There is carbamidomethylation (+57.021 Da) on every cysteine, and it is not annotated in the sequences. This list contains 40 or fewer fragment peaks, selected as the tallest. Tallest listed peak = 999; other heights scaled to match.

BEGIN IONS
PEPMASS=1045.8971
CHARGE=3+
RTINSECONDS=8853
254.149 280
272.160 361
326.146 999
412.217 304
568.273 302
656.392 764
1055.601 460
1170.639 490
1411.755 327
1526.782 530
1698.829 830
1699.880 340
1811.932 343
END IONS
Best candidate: ANTGIQDLLDAVLLTADAGLDLTANPNKAAR
Chance of being right: 60%
Peak assignments: internal TGI-H2O 254.149 | internal TGI 272.160 | b4-H2O 326.146 | b6-NH3 568.273 | y6 656.392 | y10 1055.601 | y11 1170.639 | y14 1411.755 | y15 1526.782 | y18 1811.932

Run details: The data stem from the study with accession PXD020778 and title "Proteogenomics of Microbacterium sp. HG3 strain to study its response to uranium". The sample was prepared from Microbacterium sp. Protein digestion was performed with trypsin. Instrument: Q Exactive HF.